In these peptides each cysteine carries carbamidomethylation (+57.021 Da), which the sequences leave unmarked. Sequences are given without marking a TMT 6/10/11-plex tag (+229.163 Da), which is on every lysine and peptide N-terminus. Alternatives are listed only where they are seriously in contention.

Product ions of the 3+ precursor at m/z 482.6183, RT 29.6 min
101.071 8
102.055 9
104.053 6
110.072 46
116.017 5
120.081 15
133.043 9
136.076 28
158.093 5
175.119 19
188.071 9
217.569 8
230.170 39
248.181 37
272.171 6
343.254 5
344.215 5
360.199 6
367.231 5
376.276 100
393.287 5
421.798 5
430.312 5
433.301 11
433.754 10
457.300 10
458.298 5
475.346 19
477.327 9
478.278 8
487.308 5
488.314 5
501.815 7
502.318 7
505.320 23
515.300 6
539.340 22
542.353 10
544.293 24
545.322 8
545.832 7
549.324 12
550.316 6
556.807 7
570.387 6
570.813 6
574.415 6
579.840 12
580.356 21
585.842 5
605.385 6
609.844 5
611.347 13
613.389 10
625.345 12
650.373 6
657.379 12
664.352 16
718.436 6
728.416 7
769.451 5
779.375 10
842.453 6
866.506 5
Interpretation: ANELANVEK
Probability correct: 0.99
Alternatives: n/a
Elemental formula: C57[13C]8H110N14[15N]2O20; Calculated mass: 1444.8291 Da; Precursor error: +2.7 ppm; Backbone bonds with an ion: 6 of 8; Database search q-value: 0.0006; Neutral mass: 1444.833 Da; Residues whose order the peaks leave open: A1-E3
Fragment ions: 376.276: y1+ | 505.320: y2+ | 718.436: y4+ | 544.293: b3+ | 657.379: b4+ | 728.416: b5+ | 842.453: b6+ | 487.308: y2-H2O+ | 102.055: imm. E | 230.170: intact tag

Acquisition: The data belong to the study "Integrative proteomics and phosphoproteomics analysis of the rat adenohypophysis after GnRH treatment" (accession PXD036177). organism=Rattus norvegicus. enzyme=trypsin. Fragmentation was carried out by HCD, with Q Exactive HF as the instrument.